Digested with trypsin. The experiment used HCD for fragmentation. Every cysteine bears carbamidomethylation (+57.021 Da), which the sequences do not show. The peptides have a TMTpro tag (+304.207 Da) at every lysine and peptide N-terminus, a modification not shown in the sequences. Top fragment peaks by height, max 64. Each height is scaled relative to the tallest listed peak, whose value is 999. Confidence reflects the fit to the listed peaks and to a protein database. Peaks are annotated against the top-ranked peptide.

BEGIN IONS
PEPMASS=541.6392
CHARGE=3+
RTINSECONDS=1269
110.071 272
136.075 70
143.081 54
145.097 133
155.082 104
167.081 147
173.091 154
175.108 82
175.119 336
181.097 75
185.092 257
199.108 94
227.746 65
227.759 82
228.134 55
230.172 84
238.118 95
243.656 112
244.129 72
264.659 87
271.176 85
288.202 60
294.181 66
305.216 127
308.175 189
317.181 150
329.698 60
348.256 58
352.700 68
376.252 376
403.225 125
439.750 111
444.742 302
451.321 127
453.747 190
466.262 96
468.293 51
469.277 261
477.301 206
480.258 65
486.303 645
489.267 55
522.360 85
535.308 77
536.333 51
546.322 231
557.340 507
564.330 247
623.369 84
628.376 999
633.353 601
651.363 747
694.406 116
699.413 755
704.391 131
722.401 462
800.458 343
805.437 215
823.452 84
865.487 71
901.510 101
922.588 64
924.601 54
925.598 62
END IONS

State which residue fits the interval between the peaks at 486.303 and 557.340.
The difference is 71.037, which corresponds to alanine (A), residue mass 71.037.

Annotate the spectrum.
{"175.12": "y1", "288.20": "y2", "486.30": "y4", "243.66": "y4++", "557.34": "y5", "628.38": "y6", "699.41": "y7", "800.46": "y8", "901.51": "y9", "376.25": "b1", "477.30": "b2", "564.33": "b3", "651.36": "b4", "722.40": "b5", "823.45": "b6", "271.18": "y2-NH3", "468.29": "y4-H2O", "469.28": "y4-NH3", "546.32": "b3-H2O", "633.35": "b4-H2O", "704.39": "b5-H2O", "805.44": "b6-H2O", "348.26": "a1", "536.33": "a3", "623.37": "a4", "694.41": "a5", "143.08": "AA internal", "145.10": "AT-CO internal", "155.08": "AT-H2O internal", "173.09": "AT internal", "181.10": "PT-H2O internal", "199.11": "PT internal", "244.13": "TAA internal", "305.22": "cleaved tag"}

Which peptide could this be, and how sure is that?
{"ATSSATTAAAPTLR": "99%"}

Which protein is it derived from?
Uncharacterized protein C19orf47 (C19orf47, Q8N9M1), residues 317 to 330.

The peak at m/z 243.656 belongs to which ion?
The annotation at m/z 243.656 is y4++, which stands for the last 4 residues (PTLR), charge 2+.

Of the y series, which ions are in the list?
y1, y2, y4, y5, y6, y7, y8 and y9.

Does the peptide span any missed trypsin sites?
None.